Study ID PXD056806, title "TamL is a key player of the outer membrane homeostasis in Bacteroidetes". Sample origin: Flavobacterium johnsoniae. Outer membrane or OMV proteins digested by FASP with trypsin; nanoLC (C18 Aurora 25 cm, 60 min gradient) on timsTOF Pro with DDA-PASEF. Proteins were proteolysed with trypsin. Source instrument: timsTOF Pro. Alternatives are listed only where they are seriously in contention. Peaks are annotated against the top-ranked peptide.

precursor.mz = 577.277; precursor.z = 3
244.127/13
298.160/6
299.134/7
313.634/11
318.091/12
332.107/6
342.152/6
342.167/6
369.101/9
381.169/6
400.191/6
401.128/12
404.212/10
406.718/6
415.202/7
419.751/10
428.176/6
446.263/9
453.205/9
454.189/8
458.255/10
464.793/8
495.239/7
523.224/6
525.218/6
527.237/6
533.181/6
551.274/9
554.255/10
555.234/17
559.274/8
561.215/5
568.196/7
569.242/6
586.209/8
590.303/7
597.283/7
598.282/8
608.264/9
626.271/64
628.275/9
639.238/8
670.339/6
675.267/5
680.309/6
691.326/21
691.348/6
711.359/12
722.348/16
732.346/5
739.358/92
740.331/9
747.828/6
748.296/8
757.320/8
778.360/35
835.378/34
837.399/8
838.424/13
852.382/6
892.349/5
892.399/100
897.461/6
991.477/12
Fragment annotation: y7 (691.326), y8 (778.360), y9 (835.378), y10 (892.399), y11 (991.477), b6 (555.234), b7 (626.271), b8 (739.358), b9 (838.424), y6-NH3 (559.274), y8-NH3^2 (381.169), b7-H2O (608.264), b17-H2O^2 (747.828), a6 (527.237), a8 (711.359), int TAA (244.127), int SDD (318.091), int DDT (332.107)
Putative peptide: TMGHAGAIVGGSDDTAAAK
Certainty: probable
Other contenders: none
PTMs: none | Share of listed intensity explained: 57% | Backbone bonds with an ion: 7 of 18 | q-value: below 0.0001 | Order taken from the database: T1-G6, D13-K19